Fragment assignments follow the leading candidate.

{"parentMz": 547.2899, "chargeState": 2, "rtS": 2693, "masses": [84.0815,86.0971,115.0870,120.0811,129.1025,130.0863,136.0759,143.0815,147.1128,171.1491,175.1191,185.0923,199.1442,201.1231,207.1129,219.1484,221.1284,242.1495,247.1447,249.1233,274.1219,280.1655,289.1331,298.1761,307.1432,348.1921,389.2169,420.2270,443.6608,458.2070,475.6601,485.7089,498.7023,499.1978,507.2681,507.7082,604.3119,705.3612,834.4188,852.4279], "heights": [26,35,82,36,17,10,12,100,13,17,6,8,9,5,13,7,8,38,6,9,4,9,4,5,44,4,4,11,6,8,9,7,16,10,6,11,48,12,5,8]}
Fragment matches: immonium K-NH3 at 84.08; immonium L/I at 86.10; a1 at 115.09; immonium F at 120.08; y1-H2O at 129.10; y1-NH3 at 130.09; b1 at 143.08; y1 at 147.11; int PS at 185.09; int SI at 201.12; int VF-CO at 219.15; int FT-CO at 221.13; b2 at 242.15; int VF at 247.14; int FT at 249.12; int IC[+57.0215] at 274.12; int PSI-H2O at 280.17; y2-H2O at 289.13; int PSI at 298.18; y2 at 307.14; int VFT at 348.19; b3 at 389.22; y3 at 420.23; int PSIC[+57.0215] at 458.21; y5 at 604.31; y6 at 705.36; y7-H2O at 834.42; y7 at 852.43
Sequence: [+43.0058]-VVFTPSIC[+57.0215]K
Match probability: 99%
Mods: carbamylation on the N-terminus and carbamidomethylation on C8; Elemental formula: C49H80N12O14S; Bonds covered: 7 of 8; Organism: Homo sapiens; Neutral mass: 1092.565 Da

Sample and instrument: Species sampled: Homo sapiens. Experimental condition: material: lung tissue; clinical group: lung squamous cell carcinoma tumor; method: label-free LC-MS/MS, Q Exactive, basic reversed-phase fractionation; fraction: bRPLC fraction 11. The protease used was trypsin. Fragmentation by HCD.